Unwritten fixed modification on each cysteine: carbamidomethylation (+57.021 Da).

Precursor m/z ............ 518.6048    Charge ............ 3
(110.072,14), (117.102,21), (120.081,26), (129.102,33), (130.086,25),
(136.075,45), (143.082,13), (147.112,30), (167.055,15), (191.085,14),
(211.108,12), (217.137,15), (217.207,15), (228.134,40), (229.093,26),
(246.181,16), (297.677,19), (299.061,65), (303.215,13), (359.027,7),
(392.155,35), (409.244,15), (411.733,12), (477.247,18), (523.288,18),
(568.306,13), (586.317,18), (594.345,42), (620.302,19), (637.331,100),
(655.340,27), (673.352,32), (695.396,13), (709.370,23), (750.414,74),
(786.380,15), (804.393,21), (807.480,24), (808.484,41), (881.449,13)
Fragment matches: 129.102 y1-18; 130.086 y1-17; 136.075 immonium Y; 147.112 y1; 228.134 internal-IN; 229.093 internal-NN; 246.181 y2; 392.155 internal-NNY; 409.244 y3; 523.288 y4; 568.306 b6-18; 586.317 b6; 620.302 y5-17; 637.331 y5; 655.340 b7-18; 673.352 b7; 750.414 y6; 786.380 b8-18; 804.393 b8; 881.449 y7
Candidate sequences:
1. DKGLTASMINNYVK (near certain)
Modifications: none; Precursor error: +0.4 ppm; Intensity explained: 59%; Bonds covered: 8 of 13; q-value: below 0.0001; Protein match: DUF1836 domain-containing protein (IGS65_003490, A0AAX1K5D8); Protein's organism: Streptococcus mutans; Observed mass: 1552.793 Da; Order not shown by the fragments: D1-A6

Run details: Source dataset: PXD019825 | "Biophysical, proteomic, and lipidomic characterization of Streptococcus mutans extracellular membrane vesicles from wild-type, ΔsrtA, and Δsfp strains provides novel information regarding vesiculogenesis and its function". This one is from Streptococcus mutans serotype C. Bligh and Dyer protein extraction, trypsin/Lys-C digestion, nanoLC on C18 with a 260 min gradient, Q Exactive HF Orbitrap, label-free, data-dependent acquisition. Sample details: material: cytoplasmic membrane; medium: Terleckyj defined medium; genotype: sfp deletion. enzyme=trypsin. The instrument used was Q Exactive HF.